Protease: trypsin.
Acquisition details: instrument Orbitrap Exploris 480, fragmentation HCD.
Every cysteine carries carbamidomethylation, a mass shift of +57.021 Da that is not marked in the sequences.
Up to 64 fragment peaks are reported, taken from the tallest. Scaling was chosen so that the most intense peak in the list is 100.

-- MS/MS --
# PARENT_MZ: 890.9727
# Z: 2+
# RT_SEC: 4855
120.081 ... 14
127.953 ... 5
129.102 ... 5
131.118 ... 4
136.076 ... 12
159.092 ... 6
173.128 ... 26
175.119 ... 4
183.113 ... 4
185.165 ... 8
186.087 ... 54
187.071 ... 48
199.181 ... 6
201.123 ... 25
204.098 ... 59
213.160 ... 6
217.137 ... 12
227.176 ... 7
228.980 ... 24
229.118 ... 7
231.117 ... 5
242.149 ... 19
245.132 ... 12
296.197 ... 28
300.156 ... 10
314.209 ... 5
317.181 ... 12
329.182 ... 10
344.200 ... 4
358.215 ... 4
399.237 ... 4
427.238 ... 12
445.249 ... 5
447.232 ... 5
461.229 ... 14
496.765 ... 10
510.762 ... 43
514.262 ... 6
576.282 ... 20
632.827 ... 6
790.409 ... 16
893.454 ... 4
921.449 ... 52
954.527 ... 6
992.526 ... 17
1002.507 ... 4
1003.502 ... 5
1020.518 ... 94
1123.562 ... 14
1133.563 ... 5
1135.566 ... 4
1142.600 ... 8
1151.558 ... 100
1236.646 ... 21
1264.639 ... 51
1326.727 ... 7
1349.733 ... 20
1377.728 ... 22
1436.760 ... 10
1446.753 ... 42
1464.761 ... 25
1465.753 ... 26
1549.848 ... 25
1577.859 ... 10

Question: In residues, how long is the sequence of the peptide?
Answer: Residues: 15.

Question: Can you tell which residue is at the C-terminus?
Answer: Glycine, symbol G.

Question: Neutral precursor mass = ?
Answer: 1779.931 Da, found by subtracting 1.00728 from the m/z and multiplying the difference by 2.

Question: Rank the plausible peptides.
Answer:
  ELRDYLMVMLLSIQG - 99%

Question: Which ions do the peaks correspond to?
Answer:
  136.08 imm. Y
  173.13 internal LS-28
  183.11 internal LS-18
  186.09 y2-18
  187.07 y2-17
  199.18 internal LL-28
  201.12 internal LS
  204.10 y2
  217.14 internal LM-28
  227.18 internal LL
  231.12 internal MV
  242.15 internal IQ
  245.13 internal LM
  296.20 internal LLS-18
  300.16 y3-17
  314.21 internal LLS
  317.18 y3
  329.18 internal SIQ
  344.20 internal LMV
  358.22 internal MLL
  399.24 b3
  445.25 internal MLLS
  461.23 b7^2+
  510.76 b8^2+
  514.26 b4
  576.28 b9^2+
  632.83 b10^2+
  790.41 b6
  893.45 a7
  921.45 b7
  992.53 a8
  1002.51 b8-18
  1020.52 b8
  1123.56 a9
  1151.56 b9
  1236.65 a10
  1264.64 b10
  1349.73 a11
  1377.73 b11
  1436.76 a12
  1446.75 b12-18
  1464.76 b12
  1465.75 b12 M+1

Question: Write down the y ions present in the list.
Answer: y2 and y3.